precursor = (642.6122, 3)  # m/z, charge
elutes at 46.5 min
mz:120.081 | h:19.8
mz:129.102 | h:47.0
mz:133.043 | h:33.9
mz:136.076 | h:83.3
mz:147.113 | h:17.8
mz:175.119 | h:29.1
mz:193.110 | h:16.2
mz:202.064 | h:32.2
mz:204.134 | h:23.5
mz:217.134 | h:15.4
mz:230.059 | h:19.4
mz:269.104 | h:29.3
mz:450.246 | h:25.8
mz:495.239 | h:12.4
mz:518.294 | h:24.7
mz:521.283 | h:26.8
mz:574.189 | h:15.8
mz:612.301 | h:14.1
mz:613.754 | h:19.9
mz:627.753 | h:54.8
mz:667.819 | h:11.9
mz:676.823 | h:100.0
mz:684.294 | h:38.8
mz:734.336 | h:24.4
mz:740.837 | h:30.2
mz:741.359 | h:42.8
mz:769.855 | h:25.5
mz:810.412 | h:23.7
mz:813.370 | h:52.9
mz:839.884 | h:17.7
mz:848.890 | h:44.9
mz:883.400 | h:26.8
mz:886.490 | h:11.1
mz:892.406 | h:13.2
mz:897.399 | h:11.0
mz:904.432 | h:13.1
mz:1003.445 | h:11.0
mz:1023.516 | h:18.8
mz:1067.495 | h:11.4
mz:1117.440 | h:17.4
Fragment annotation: 175.119 is y1 +R; 450.246 is y4 +GAF; 521.283 is y5 +A; 904.432 is y8 +YGY; 1067.495 is y9 +Y; 612.301 is y10(2+) +R; 676.823 is y11(2+) +E; 734.336 is y12(2+) +D; 769.855 is y13(2+) +A; 813.370 is y14(2+) +S; 848.890 is y15(2+) +A; 883.400 is y16(2+) +S(-18.01); 230.059 is b2 +C(+57.02)S(-18.01); 574.189 is b6; 667.819 is y11-H2O(2+); 839.884 is y15-H2O(2+); 133.043 is a1; 202.064 is a2; 120.081 is immonium F; 136.076 is immonium Y
Hits: {"C(+57.02)S(-18.01)ASADERYYGYAGAFR": "90%"}
PTMs: carbamidomethylation on C1 and dehydration on S2; Elemental formula: C84H116N24O27S; Precursor error: -0.8 ppm; Share of listed intensity explained: 57%; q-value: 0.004; Precursor neutral mass: 1924.815 Da

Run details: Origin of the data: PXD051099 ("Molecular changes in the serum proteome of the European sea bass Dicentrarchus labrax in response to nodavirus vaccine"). Sampled organism(s): Dicentrarchus labrax. Proteins were proteolysed with trypsin. What were the spectra measured on? Orbitrap Exploris 480.